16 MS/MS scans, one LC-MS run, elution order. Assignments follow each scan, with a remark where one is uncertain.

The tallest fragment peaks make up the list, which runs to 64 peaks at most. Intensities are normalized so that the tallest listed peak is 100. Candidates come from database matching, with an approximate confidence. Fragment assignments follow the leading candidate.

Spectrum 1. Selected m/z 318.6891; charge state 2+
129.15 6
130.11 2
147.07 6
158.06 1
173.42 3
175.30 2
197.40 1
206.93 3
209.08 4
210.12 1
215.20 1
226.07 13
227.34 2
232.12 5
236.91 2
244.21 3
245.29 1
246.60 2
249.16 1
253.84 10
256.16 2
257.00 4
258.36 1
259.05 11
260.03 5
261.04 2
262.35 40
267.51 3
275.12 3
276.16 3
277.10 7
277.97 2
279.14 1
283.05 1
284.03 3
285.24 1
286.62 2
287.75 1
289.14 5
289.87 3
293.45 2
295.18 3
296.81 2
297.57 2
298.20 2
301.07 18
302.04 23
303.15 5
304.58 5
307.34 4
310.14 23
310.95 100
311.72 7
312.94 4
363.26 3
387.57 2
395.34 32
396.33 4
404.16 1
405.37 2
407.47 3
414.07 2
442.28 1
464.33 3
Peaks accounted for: no assignments
Hits: none found

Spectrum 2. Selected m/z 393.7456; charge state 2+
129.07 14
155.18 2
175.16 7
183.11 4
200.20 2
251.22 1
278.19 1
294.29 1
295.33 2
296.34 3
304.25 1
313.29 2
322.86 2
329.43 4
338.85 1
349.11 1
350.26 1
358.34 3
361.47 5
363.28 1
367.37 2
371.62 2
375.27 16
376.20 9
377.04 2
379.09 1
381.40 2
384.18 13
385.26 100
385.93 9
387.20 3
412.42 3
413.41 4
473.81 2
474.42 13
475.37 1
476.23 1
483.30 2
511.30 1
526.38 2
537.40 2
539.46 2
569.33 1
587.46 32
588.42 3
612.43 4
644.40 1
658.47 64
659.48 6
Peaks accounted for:
| m/z | ion |
|---|---|
| 175.16 | y1 |
| 183.11 | b2-NH3 |
| 295.33 | b3-H2O |
| 296.34 | b3-NH3 |
| 313.29 | b3 |
| 358.34 | y3-NH3 |
| 375.27 | y3 |
| 412.42 | b4 |
| 474.42 | y4 |
| 475.37 | y4 13C |
| 587.46 | y5 |
| 588.42 | y5 13C |
| 612.43 | b6 |
| 658.47 | y6 |
| 659.48 | y6 13C |
Hits:
1. KALVAER, 90%

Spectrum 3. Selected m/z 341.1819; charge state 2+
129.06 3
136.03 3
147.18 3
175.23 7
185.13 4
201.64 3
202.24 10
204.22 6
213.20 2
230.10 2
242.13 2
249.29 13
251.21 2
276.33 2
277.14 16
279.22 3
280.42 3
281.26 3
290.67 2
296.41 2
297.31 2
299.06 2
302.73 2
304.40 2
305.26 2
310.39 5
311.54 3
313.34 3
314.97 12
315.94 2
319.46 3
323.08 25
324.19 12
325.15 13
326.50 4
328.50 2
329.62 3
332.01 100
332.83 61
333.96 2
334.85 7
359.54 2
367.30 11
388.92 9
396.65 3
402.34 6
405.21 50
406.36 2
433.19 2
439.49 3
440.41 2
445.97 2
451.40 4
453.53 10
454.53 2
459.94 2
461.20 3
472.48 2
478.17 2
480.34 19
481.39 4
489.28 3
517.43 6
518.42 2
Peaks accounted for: no assignments
Hits: unidentified

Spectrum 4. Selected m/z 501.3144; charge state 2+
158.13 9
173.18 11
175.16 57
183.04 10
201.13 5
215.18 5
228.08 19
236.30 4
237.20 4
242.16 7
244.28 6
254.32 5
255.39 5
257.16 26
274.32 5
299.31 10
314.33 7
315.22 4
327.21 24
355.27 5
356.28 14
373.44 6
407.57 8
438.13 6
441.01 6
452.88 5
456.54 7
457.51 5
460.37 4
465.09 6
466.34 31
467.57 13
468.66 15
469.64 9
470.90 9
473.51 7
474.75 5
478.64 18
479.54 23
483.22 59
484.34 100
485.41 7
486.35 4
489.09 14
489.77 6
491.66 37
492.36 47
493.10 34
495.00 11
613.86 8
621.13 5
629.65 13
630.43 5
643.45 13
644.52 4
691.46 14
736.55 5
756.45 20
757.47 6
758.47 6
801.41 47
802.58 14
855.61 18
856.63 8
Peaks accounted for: no assignments
Hits: no confident match

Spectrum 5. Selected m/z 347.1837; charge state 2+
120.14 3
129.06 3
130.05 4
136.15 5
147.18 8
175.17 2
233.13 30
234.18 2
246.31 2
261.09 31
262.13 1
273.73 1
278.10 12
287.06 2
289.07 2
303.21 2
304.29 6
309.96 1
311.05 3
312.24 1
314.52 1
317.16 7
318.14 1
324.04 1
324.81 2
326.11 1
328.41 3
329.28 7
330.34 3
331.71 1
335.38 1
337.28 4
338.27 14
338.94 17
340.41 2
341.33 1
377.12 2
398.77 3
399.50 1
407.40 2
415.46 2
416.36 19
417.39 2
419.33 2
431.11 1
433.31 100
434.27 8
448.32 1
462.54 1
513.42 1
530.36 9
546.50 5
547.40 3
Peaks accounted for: no assignments
Hits: no peptide assigned

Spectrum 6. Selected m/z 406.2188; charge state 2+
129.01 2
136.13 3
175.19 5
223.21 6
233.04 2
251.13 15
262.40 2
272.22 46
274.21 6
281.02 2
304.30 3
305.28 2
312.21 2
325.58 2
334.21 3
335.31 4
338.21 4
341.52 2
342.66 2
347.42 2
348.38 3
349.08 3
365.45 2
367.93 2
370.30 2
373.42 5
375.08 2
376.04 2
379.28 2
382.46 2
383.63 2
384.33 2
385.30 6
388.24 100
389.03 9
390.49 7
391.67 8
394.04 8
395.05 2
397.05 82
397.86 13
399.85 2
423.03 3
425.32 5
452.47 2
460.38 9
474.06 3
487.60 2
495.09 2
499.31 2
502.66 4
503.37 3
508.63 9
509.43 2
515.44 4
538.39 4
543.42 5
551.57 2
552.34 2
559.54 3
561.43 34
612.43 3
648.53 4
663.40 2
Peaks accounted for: no assignments
Hits: unassigned

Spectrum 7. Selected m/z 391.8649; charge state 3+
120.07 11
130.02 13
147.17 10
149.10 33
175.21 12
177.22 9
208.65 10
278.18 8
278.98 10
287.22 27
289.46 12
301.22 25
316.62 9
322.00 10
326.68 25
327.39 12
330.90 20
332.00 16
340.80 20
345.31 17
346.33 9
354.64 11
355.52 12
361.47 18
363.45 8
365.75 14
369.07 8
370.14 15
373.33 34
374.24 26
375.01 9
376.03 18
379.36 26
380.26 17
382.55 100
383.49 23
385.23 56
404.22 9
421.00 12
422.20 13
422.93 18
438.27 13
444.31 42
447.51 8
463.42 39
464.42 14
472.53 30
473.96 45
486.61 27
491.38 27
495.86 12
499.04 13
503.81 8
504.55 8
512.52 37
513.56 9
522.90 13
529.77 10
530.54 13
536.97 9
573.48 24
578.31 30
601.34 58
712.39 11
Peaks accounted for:
| m/z | ion |
|---|---|
| 147.17 | y1 |
| 287.22 | y5 2+ |
| 301.22 | b5 2+ |
| 330.90 | y6 2+ |
| 373.33 | y3 |
| 379.36 | y7 2+ |
| 472.53 | y8 2+ |
| 522.90 | y9 2+ |
| 573.48 | y5 |
| 601.34 | b5 |
Hits:
1. ETWPSVTPEK, 85%
2. KSEVEYQYK, 10%

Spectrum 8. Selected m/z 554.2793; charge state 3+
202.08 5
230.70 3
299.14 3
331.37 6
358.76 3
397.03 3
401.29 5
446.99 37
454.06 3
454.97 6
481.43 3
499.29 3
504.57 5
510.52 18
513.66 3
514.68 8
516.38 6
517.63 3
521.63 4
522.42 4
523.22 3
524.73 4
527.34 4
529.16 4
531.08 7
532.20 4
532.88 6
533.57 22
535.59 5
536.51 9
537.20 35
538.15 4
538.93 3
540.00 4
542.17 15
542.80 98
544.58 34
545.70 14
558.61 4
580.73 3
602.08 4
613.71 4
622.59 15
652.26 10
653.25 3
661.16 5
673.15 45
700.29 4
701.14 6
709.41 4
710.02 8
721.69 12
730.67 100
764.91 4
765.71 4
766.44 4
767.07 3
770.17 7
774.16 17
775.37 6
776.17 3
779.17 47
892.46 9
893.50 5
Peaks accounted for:
| m/z | ion |
|---|---|
| 202.08 | b2 |
| 299.14 | b3-H2O |
| 510.52 | y13-H2O 3+ |
| 514.68 | y8 2+ |
| 622.59 | y10 2+ |
| 673.15 | y11 2+ |
| 721.69 | y12-H2O 2+ or y12-NH3 2+ |
| 730.67 | y12 2+ |
| 774.16 | y13 2+ |
Hits:
1. NSDTQSQVLLDRER, 95%

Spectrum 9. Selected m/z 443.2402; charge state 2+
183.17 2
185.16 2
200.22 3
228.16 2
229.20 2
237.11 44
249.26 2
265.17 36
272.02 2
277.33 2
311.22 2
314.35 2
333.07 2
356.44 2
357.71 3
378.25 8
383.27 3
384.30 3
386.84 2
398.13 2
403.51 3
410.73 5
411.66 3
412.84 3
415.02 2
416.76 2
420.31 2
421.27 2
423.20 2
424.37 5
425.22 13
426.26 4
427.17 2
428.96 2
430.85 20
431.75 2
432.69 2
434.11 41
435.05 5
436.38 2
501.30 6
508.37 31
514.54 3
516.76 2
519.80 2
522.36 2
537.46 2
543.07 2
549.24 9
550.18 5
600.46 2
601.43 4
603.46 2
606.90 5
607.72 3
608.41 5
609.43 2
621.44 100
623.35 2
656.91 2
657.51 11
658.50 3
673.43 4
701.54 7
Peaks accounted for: no assignments
Hits: unassigned

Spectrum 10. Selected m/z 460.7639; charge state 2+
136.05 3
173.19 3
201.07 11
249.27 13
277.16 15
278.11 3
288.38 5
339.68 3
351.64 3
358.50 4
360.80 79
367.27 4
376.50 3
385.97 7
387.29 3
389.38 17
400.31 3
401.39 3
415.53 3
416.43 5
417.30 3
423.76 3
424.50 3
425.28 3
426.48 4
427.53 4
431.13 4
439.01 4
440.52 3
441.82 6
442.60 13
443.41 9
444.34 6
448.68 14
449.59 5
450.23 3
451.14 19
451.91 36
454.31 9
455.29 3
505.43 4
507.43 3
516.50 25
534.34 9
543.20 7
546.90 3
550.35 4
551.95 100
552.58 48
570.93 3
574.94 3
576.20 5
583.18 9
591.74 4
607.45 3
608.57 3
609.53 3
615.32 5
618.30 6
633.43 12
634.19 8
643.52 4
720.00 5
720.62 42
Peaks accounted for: no assignments
Hits: unidentified

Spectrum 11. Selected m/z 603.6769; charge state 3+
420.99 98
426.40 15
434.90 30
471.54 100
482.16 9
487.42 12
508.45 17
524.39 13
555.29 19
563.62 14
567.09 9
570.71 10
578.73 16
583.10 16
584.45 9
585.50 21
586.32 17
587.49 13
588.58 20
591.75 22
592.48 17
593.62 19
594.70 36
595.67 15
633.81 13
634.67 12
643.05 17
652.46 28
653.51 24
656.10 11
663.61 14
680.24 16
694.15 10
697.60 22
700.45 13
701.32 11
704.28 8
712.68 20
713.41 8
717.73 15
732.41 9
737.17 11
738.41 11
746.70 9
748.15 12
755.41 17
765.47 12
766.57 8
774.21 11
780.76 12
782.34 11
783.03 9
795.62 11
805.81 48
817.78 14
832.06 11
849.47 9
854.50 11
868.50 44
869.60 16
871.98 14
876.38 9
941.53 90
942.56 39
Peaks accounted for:
| m/z | ion |
|---|---|
| 434.90 | b8 2+ |
| 471.54 | y8 2+ |
| 487.42 | y4 |
| 656.10 | y11 2+ |
| 712.68 | y12 2+ |
| 748.15 | y13 2+ |
| 755.41 | b7 |
| 805.81 | y14 2+ |
| 832.06 | b15 2+ |
| 868.50 | b8 |
| 941.53 | y8 |
| 942.56 | y8 13C |
Hits:
1. AQDAIQKIPDIENLIK, 95%

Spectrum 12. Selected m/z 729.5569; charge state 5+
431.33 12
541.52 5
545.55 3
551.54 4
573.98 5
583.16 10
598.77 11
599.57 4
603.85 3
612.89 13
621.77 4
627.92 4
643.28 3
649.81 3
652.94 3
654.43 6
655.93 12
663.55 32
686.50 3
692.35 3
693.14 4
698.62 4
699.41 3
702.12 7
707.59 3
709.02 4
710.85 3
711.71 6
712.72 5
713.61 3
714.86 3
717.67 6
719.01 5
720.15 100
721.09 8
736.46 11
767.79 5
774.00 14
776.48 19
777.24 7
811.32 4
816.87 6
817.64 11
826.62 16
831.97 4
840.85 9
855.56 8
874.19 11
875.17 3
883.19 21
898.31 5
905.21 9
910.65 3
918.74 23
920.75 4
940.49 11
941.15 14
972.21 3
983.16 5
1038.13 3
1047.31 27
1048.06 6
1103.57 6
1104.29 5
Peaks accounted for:
| m/z | ion |
|---|---|
| 655.93 | b11 2+ |
| 663.55 | y13 2+ |
| 720.15 | b12 2+ or y14 2+ |
| 774.00 | b20 3+ |
| 776.48 | b13 2+ |
| 883.19 | b15 2+ |
| 905.21 | y17 2+ |
| 918.74 | b16 2+ |
| 940.49 | y18 2+ |
| 1047.31 | y20 2+ |
Hits:
1. GNWNSREEIHSQLVNAIQELYGTDGGNSVDNVK, 70%

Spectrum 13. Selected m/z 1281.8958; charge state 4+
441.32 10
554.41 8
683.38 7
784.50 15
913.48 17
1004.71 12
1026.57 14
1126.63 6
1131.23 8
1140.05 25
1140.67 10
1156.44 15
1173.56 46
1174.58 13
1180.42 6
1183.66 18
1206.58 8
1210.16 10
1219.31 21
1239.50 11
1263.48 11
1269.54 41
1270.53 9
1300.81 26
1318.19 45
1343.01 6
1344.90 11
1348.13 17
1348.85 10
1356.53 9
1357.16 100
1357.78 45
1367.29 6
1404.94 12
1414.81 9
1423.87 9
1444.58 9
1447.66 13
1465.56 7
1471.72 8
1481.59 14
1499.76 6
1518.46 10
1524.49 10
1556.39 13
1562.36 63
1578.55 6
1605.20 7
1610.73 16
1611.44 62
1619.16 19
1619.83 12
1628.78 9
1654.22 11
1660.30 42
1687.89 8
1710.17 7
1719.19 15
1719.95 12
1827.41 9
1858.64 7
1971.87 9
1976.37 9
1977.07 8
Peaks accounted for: no assignments
Hits: no confident match

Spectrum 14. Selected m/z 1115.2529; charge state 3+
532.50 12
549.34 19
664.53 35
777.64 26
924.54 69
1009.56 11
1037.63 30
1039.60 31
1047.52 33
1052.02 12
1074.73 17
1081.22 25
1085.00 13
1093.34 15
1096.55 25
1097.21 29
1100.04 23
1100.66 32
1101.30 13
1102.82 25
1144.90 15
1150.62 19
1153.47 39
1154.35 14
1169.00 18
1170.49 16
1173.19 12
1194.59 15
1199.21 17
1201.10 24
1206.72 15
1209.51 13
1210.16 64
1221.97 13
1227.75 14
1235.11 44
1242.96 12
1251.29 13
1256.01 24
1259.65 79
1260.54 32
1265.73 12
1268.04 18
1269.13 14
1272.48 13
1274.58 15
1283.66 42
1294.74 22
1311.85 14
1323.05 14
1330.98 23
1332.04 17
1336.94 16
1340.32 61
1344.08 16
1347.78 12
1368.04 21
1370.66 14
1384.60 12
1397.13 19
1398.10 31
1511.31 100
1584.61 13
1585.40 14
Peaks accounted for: no assignments
Hits: unassigned

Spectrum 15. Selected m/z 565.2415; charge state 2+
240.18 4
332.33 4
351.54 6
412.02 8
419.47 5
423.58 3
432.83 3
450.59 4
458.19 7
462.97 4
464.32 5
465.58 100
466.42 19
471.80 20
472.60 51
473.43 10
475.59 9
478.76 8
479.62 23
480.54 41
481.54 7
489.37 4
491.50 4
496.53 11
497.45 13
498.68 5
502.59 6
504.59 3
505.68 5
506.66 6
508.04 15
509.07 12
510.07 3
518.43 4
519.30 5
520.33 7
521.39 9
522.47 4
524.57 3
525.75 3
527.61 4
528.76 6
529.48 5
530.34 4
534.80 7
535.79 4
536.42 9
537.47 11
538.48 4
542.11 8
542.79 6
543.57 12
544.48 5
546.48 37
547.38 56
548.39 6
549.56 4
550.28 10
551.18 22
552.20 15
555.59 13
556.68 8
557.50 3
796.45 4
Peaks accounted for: no assignments
Hits: no peptide assigned

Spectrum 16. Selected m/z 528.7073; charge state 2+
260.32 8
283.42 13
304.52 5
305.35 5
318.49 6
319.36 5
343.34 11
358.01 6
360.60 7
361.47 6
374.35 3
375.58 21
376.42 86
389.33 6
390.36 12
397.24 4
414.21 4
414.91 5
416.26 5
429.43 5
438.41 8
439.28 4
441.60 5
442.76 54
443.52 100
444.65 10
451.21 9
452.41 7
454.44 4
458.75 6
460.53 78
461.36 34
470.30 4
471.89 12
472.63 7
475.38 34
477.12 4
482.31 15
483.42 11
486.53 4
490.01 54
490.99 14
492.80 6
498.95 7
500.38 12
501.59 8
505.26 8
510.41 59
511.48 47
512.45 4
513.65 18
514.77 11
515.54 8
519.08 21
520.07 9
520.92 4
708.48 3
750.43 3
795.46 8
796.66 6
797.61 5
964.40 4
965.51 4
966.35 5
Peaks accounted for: no assignments
Hits: no confident match

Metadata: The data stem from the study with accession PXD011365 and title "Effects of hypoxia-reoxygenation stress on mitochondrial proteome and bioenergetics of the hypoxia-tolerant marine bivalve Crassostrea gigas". Sample origin: Magallana gigas. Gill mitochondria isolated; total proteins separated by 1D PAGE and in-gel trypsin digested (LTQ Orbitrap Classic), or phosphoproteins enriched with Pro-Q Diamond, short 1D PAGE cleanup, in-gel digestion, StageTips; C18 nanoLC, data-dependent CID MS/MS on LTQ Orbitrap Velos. Sample conditions: material: gill mitochondria. Proteolysis was carried out with trypsin. Fragmentation method: CID. Fragment m/z values are accurate only to about 0.5.